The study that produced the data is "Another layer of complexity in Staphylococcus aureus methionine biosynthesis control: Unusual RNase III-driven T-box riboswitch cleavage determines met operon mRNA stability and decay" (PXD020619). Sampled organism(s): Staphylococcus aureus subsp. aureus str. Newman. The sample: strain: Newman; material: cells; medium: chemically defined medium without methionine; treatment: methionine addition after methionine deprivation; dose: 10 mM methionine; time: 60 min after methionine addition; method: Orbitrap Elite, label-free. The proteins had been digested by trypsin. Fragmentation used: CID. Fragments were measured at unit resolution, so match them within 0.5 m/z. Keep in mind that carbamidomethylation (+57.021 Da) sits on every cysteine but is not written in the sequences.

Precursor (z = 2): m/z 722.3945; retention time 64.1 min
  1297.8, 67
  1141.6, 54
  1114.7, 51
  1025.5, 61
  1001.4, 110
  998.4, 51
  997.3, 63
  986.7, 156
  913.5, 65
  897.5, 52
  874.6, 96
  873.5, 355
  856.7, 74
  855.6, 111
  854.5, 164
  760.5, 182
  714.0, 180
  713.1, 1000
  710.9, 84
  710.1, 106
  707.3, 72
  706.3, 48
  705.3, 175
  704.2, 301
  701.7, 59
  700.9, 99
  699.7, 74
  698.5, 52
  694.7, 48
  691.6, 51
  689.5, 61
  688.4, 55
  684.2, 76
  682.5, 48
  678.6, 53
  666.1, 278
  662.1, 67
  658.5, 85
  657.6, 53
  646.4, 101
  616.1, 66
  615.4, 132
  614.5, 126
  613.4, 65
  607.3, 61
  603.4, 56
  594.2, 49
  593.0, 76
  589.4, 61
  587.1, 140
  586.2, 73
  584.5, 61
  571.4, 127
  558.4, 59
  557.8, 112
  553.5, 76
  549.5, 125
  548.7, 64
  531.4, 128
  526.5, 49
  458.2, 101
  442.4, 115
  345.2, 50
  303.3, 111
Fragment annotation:
- y_2+, 303.3
- b_4+, 458.2
- y_4+, 531.4
- b_5-H2O+, 553.5
- y_9++, 557.8
- b_5+, 571.4
- y_10++, 615.4
- y_5+, 646.4
- y_11++, 666.1
- p-H2O++, 713.1
- y_6+, 760.5
- y_7+, 873.5
- y_7+ isotope, 874.6
- b_8+, 913.5
- y_8+, 986.7
- y_9+, 1114.7
- b_10+, 1141.6
- b_11+, 1297.8
Putative peptide: ITDQILNDIDRK
Certainty: secure
PTMs: none; Chemical formula: C61H106N18O22; Calculated monoisotopic mass: 1442.7729 Da; Matched intensity: 45%; Backbone bonds with an ion: 10 of 11; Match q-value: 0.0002